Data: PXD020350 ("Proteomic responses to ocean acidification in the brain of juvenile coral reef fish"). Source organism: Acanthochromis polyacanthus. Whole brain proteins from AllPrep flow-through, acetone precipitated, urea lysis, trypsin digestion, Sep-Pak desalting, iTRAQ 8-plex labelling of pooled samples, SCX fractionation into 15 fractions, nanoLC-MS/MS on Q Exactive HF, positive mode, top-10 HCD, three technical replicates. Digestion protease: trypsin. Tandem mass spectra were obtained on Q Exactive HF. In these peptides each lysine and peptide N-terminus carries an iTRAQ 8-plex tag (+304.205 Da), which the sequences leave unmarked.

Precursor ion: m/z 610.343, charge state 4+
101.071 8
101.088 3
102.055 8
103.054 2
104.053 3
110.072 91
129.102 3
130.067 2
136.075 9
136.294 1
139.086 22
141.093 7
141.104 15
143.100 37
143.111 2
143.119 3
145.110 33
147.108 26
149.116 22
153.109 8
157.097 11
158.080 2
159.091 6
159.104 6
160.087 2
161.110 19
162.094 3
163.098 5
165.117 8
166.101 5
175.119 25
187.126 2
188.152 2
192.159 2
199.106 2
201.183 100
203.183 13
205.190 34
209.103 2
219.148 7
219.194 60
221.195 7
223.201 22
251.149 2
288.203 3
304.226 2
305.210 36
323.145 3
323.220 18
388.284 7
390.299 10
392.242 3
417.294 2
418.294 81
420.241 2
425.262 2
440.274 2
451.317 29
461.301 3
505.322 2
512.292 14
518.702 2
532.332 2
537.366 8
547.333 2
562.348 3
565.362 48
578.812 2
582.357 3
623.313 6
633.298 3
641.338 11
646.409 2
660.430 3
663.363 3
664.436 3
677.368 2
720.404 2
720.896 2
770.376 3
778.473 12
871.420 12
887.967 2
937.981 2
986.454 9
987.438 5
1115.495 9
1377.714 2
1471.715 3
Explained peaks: 110.07 [imm(H)]; 418.29 [b1]; 565.36 [b2]; 305.21 [whole tag]; 175.12 [y1]; 512.29 [y4]; 871.42 [y7]; 778.47 [b5]; 641.34 [y5]; 390.30 [a1]; 986.45 [y8]; 1115.50 [y9]; 102.06 [imm(E)]; 537.37 [a2]; 770.38 [y6]; 288.20 [y2]; 664.44 [b3]; 660.43 [GGIK internal]; 887.97 [y13(2+)]; 425.26 [y3]
Suggested sequence: IFVGGIKEDTEESHLR (firm)
Formula: C94[13C]14H176N28[15N]2O33 | Calculated mass: 2437.3426 Da | Matched intensity: 38% | From protein: Heterogeneous nuclear ribonucleoprotein A1 (A0A3Q1GWP5) | Protein's organism: Acanthochromis polyacanthus | Neutral mass: 2437.343 Da | Residues whose order the peaks leave open: I6-K7